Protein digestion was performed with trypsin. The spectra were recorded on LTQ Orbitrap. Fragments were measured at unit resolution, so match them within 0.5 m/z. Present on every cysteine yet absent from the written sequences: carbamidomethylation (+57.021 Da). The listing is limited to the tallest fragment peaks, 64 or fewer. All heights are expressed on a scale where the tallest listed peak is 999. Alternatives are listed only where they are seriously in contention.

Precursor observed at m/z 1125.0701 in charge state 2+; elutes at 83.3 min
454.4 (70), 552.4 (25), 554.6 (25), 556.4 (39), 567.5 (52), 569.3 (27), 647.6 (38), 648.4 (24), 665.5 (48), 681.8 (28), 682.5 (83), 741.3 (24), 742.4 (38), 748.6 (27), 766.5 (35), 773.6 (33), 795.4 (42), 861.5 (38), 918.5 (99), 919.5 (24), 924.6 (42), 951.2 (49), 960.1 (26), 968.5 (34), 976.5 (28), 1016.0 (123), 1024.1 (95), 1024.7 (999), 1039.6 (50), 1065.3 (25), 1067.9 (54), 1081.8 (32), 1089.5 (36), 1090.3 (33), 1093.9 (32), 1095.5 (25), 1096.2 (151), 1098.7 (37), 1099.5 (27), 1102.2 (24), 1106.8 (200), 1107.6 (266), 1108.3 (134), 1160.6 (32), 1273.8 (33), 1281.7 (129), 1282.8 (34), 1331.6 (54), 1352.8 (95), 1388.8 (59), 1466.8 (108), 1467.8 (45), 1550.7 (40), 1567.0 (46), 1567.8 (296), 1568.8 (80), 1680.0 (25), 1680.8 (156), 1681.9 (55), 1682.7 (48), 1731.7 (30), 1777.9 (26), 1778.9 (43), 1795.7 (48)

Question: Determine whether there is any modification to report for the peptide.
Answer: Yes. The peptide carries the following: a heavy SILAC label on K21.

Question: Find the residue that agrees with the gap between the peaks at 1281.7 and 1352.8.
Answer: The gap amounts to 71.1; the matching residue is alanine (A) at residue mass 71.0.

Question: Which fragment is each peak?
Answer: 454.4 -> y4; 567.5 -> y5 +I; 795.4 -> y7 +ID; 924.6 -> y8 +E; 1039.6 -> y9 +D; 1281.7 -> y11 +NQ; 1352.8 -> y12 +A; 1466.8 -> y13 +N; 1680.8 -> y15 +IT; 1024.7 -> y19^2+; 569.3 -> b6; 968.5 -> b10; 552.4 -> b6-NH3; 766.5 -> b8-NH3; 1550.7 -> b15-NH3; 1777.9 -> b17-H2O; 1778.9 -> b17-NH3; 682.5 -> y6 or b7; 1567.8 -> y14 or b15; 1282.8 -> y11 isotope; 1467.8 -> y13 isotope; 1681.9 -> y15 isotope

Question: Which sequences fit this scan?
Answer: NSPGNVITNANQDEIDISTLK[Label:13C(6)], very strong

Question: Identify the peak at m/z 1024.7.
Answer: The peak at m/z 1024.7 is assigned to y19^2+, which represents the last 19 residues (PGNVITNANQDEIDISTLK), charge 2+.